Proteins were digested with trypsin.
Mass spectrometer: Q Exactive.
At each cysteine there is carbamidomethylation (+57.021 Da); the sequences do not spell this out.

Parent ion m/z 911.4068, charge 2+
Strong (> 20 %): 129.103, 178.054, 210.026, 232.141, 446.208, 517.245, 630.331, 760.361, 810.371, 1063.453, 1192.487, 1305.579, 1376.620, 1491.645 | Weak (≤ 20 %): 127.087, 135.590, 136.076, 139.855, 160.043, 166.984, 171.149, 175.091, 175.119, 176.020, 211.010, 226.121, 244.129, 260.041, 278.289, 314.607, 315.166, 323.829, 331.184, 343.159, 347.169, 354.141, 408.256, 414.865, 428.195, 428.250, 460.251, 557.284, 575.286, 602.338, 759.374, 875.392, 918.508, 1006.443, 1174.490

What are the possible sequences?
  AMKDAIEGMN(deam)GQDLDGR, 0.99

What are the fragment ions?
[(175.09, "a2+"), (175.12, "y1+"), (232.14, "y2+"), (244.13, "internal-KD"), (315.17, "internal-KDA"), (331.18, "b3+"), (347.17, "y3+"), (428.20, "b4-H2O+"), (428.25, "internal-KDAI"), (446.21, "b4+"), (460.25, "y4+"), (517.25, "b5+"), (575.29, "y5+"), (602.34, "a6+"), (630.33, "b6+"), (759.37, "b7+"), (760.36, "y7+"), (810.37, "y15++"), (875.39, "y8+"), (1063.45, "y10+"), (1174.49, "y11-H2O+"), (1192.49, "y11+"), (1305.58, "y12+"), (1376.62, "y13+"), (1491.65, "y14+")]

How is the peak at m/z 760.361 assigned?
m/z 760.361 is identified as y7+, representing the last 7 residues (GQDLDGR), charge 1+.

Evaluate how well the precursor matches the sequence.
Computed m/z 911.4089, giving -2.3 ppm error.

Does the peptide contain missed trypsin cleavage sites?
Cleavage was missed after K3, for a total of 1.

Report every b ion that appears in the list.
b3, b4, b5, b6 and b7.